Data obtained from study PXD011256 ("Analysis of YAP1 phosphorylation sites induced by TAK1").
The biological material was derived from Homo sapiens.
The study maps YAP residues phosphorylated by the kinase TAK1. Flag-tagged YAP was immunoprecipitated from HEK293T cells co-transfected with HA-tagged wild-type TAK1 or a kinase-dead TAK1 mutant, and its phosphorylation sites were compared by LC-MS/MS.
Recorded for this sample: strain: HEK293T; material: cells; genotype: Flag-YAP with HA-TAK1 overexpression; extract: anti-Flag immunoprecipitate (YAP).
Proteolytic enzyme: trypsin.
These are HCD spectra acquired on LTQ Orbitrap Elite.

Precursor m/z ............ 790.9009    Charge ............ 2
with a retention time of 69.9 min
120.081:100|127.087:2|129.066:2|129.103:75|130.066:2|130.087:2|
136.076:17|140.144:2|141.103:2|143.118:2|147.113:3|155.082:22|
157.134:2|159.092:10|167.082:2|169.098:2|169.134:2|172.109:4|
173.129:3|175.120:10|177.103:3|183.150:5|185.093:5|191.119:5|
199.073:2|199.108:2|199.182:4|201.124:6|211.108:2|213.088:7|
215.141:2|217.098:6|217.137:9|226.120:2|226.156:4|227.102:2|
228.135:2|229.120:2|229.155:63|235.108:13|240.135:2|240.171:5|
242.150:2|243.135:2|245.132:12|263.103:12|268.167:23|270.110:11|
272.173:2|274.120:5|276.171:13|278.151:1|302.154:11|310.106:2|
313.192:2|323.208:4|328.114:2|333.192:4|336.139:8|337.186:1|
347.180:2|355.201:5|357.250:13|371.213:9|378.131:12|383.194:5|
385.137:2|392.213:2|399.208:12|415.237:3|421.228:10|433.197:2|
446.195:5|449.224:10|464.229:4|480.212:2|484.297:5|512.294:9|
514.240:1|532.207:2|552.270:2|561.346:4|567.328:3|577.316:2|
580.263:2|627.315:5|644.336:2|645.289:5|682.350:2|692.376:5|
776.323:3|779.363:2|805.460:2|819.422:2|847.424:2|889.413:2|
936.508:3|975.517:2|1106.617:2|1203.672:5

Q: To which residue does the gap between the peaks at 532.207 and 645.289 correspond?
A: Taking the difference yields 113.082, in agreement with leucine or isoleucine (L/I), residue mass 113.084.

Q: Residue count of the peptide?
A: 14 residues long.

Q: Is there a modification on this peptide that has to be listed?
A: Modifications to report: none.

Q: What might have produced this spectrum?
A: FDDPGLMLMGFKPL
Probability: 99%
Close rivals: -

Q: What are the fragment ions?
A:
229.155,y2
357.250,y3
561.346,y5
692.376,y6
805.460,y7
936.508,y8
1106.617,y10
1203.672,y11
263.103,b2
378.131,b3
532.207,b5
645.289,b6
776.323,b7
889.413,b8
235.108,a2
268.167,int PGL
270.110,int DPG
302.154,int GLM
328.114,int DDP
333.192,int GFK
336.139,int MGF
383.194,int DPGL
385.137,int DDPG
399.208,int PGLM
415.237,int GLML
433.197,int MLMG
449.224,int LMGF
512.294,int PGLML
120.081,imm(F)

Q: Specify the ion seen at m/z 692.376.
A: The ion observed at m/z 692.376 is y6. It represents the last 6 residues (MGFKPL), charge 1+.